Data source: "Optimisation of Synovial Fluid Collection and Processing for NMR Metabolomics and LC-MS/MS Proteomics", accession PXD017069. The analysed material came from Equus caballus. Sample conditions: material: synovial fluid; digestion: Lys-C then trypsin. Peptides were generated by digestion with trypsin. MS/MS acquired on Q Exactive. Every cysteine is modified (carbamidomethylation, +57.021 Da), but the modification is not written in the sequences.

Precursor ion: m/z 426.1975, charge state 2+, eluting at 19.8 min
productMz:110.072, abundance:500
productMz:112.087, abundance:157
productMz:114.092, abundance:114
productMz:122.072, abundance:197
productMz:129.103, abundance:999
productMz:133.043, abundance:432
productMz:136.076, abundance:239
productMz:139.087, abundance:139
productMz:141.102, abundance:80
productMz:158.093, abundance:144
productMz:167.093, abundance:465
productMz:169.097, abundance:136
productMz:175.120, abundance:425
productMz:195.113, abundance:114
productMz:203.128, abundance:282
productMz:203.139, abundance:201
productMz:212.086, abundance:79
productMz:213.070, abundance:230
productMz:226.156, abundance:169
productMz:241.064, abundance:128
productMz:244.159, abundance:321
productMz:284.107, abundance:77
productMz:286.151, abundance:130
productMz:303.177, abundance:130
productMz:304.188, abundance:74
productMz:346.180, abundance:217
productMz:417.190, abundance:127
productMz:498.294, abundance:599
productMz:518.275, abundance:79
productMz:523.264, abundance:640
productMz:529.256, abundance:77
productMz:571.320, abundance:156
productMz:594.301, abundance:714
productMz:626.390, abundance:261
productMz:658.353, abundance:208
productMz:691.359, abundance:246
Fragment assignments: y1 +R (175.120) | y3 +AG (303.177) | y5 +GY (523.264) | y6 +A (594.301) | y7 +P (691.359) | y7++ (346.180) | y1-NH3 (158.093) | y3-NH3 (286.151) | a1 (133.043) | prec-H2O++ (417.190) | R-NH3 immonium (112.087) | Y immonium (136.076)
Best hit: CPAGYAGR
Certainty: secure
Could also be: n/a
Formula: C35H54N12O11S; Calculated monoisotopic mass: 850.3756 Da; Error: +5.7 ppm; Share of listed intensity explained: 39%; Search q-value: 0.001; Precursor neutral mass: 850.380 Da